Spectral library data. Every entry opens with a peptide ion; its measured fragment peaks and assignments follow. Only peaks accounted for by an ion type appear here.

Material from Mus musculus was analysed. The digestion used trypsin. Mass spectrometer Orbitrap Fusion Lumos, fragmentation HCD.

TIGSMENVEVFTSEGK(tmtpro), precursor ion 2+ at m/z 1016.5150
104.05 11 M immonium
120.08 7 F immonium
187.14 66 a2
214.12 11 internal-NV
215.14 22 b2
219.08 9 internal-SM
229.12 10 internal-VE
244.09 10 internal-EN
258.09 25 internal-GSM-18
261.09 28 internal-ME
272.16 12 b3
276.10 9 internal-GSM
305.21 35 intact tag
341.18 11 b4-18
343.16 9 internal-ENV
348.12 8 internal-SME
375.13 16 internal-MEN
451.32 56 y1
472.22 8 b5-18
508.34 92 y2
619.37 8 y3-18
637.38 43 y3
724.42 70 y4
825.46 74 y5
954.51 10 y6-18
972.53 100 y6
1071.60 47 y7
1182.62 9 y8-18
1200.64 38 y8
Assignment confidence: 99%

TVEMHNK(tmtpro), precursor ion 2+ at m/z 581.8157
110.07 32 H immonium
173.13 46 a2
201.12 38 b2
229.12 2 internal-VE
241.11 4 internal-MH-28
252.11 7 internal-HN
269.11 16 internal-MH
305.21 15 intact tag
312.16 3 b3-18
330.17 39 b3
380.14 4 internal-EMH-18
383.15 2 internal-MHN
398.15 7 internal-EMH
417.23 15 y4(2+)
451.32 40 y1
461.21 4 b4
472.75 12 y5-18(2+)
473.24 2 y5-17(2+)
481.76 15 y5(2+)
512.19 3 internal-EMHN
531.29 4 y6(2+)
548.33 8 y2-17
565.36 100 y2
570.27 14 a5
572.81 2 prec-18(2+)
573.30 3 prec-17(2+)
598.27 10 b5
685.40 3 y3-17
702.42 44 y3
712.31 5 b6
833.46 9 y4
962.50 7 y5
Assignment confidence: 99%

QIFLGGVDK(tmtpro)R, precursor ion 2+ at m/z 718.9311
120.08 30 F immonium
175.12 27 y1
214.16 100 a2
224.14 13 b2-18
225.12 7 b2-17
242.15 49 b2
305.21 13 intact tag
371.21 14 b3-18
372.19 11 b3-17
389.22 30 b3
524.83 7 y7(2+)
590.39 17 y2-17
598.36 30 y8(2+)
607.42 79 y2
654.90 18 y9(2+)
705.42 9 y3-17
709.93 34 prec-18(2+)
710.42 60 prec-17(2+)
878.54 9 y5
918.54 15 y6-17
935.56 61 y6
1031.62 8 y7-17
1048.64 43 y7
1178.68 10 y8-17
1195.71 76 y8
1308.79 6 y9
Assignment confidence: 99%

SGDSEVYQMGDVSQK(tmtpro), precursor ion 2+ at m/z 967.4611
136.08 24 Y immonium
145.06 12 b2
199.07 11 internal-SE-18
203.07 9 internal-DS
217.08 35 internal-SE
235.14 8 internal-VY-28
260.09 27 b3
263.14 10 internal-VY
292.13 23 internal-YQ
298.14 13 internal-SEV-18
305.21 17 intact tag
314.10 8 internal-DSE-18
316.15 18 internal-SEV
329.11 14 b4-18
332.11 8 internal-DSE
347.12 13 b4
391.20 9 internal-VYQ
451.32 78 y1
458.15 56 b5-18
476.16 33 b5
547.24 7 a6
557.22 20 b6-18
562.35 12 y2-17
575.23 28 b6
579.38 36 y2
666.41 100 y3
720.29 10 b7-18
738.29 8 b7
765.48 36 y4
866.36 8 b8
880.50 24 y5
937.53 84 y6
1050.56 7 y7-18
1068.57 54 y7
1179.60 15 y8-17
1196.63 17 y8
1359.69 17 y9
Assignment confidence: 99%

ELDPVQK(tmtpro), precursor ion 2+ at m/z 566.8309
101.07 2 Q immonium
102.06 2 a1
169.13 55 internal-PV-28
185.09 7 internal-DP-28
197.13 37 internal-PV
213.09 11 internal-DP
215.14 16 a2
225.12 14 b2-18
228.13 3 internal-VQ
229.12 1 internal-LD
243.13 2 b2
305.21 6 intact tag
312.16 8 internal-DPV
325.19 7 internal-PVQ
326.17 1 internal-LDP
340.15 9 b3-18
358.16 3 b3
379.74 6 y4-17(2+)
388.25 26 y4(2+)
437.20 6 b4-18
440.22 2 internal-DPVQ
445.77 2 y5(2+)
451.32 68 y1
455.21 1 b4
554.28 1 b5
561.37 12 y2-18
562.35 42 y2-17
579.38 100 y2
661.42 2 y3-17
678.45 27 y3
758.47 2 y4-17
775.50 28 y4
890.53 4 y5
Assignment confidence: 98%